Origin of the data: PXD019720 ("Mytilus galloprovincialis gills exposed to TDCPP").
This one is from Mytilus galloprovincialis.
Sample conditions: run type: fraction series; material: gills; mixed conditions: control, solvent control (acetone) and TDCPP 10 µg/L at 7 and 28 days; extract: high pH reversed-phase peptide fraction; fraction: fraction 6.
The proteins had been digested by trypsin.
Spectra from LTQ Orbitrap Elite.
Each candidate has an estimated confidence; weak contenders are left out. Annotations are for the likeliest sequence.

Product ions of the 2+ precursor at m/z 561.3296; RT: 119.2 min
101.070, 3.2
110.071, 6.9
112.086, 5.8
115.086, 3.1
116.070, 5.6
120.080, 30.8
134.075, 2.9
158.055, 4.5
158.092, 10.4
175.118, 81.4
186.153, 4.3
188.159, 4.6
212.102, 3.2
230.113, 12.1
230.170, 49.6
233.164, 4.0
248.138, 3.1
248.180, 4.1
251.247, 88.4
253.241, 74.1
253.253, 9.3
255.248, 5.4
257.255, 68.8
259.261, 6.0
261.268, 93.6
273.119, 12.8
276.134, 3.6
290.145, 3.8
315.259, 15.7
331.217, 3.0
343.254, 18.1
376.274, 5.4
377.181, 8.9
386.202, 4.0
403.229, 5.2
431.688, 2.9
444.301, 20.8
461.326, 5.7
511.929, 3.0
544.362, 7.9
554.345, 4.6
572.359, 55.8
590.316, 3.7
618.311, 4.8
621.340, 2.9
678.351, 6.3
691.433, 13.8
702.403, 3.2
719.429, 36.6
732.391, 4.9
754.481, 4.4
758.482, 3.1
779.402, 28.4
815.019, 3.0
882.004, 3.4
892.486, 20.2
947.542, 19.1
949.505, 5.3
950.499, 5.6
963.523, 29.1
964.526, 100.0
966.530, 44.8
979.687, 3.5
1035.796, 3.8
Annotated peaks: 175.12 -> y1 +R; 290.15 -> y2 +D; 403.23 -> y3 +I; 678.35 -> y5 +QF; 779.40 -> y6 +T; 343.25 -> b1 +[TMT6plex]-L; 444.30 -> b2 +T; 572.36 -> b3 +Q; 719.43 -> b4 +F; 947.54 -> b6 +ID; 158.09 -> y1-NH3; 273.12 -> y2-NH3; 386.20 -> y3-NH3; 554.35 -> b3-H2O; 702.40 -> b4-NH3; 315.26 -> a1; 544.36 -> a3; 691.43 -> a4; 377.18 -> int TQF; 101.07 -> imm. Q; 112.09 -> imm. R-NH3; 120.08 -> imm. F; 230.17 -> intact tag
Possible sequences:
* [TMT6plex]-LTQFIDR (confidence 0.98)
Chemical formula: C48[13C]4H85N12[15N]O14
Calculated monoisotopic mass: 1120.6443 Da
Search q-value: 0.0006
Observed mass: 1120.645 Da
Order not fixed by the main ion series: none